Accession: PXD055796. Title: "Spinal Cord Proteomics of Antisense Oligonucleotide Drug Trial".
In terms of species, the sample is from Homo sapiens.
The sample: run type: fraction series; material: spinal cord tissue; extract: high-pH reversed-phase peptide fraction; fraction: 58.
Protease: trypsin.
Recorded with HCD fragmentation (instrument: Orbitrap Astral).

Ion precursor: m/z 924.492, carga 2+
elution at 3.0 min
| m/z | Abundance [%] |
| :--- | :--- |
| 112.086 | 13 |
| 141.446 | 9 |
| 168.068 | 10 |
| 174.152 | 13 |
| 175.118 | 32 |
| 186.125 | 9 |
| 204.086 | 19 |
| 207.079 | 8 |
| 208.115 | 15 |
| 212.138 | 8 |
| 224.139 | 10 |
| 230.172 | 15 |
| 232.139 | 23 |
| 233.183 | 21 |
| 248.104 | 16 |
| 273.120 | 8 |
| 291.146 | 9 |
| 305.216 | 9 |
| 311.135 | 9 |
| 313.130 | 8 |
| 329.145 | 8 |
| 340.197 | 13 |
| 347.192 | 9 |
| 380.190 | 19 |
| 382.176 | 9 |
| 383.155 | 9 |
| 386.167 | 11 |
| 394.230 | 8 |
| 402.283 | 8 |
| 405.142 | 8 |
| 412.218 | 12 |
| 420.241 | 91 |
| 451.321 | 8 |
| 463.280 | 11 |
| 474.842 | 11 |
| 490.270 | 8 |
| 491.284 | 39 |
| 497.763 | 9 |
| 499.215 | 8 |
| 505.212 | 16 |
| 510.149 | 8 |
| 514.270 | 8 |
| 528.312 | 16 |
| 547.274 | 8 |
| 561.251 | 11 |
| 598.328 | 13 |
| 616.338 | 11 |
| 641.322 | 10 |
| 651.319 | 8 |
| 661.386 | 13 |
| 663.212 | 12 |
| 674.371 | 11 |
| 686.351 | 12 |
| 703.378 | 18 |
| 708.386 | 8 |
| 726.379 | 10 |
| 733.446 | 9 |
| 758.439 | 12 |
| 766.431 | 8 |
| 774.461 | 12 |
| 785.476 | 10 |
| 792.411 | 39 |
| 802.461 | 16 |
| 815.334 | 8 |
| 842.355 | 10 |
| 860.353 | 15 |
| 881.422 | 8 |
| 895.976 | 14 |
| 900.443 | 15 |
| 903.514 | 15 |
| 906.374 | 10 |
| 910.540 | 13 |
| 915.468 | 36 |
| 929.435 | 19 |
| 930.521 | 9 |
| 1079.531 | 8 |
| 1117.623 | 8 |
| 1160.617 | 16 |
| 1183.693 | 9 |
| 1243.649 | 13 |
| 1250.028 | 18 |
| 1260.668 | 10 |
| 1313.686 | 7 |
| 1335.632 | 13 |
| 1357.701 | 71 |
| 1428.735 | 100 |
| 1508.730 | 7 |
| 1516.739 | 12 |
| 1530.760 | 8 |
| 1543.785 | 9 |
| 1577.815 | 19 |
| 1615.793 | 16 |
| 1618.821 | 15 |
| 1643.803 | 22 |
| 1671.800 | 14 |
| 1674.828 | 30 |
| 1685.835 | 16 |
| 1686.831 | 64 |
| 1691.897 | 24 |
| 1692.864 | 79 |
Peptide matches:
1. (tmtpro)-DAPTIQQSSPGSSLR, probability 99%
Calculated monoisotopic mass: 1846.9709 Da
Matched intensity: 31%
Bonds covered: 8 of 14
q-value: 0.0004
Protein: Sialidase-3 (NEU3, Q9UQ49)
Location: 302-316
Organism: Homo sapiens
Neutral mass: 1846.969 Da
Residues the ladder does not order: T4-I5, Q7-S8, P10-L14
Annotated peaks:
112.086  R-NH3 immonium
175.118  y1
305.216  tag ion
329.145  int(SSPG)
420.241  b1
463.280  a2
491.284  b2
598.328  y6-H2O
616.338  y6
686.351  y7-NH3
703.378  y7
774.461  a5
802.461  b5
900.443  y9-H2O
930.521  b6
1243.649  y12-NH3
1260.668  y12
1357.701  y13
1428.735  y14
1543.785  b13-NH3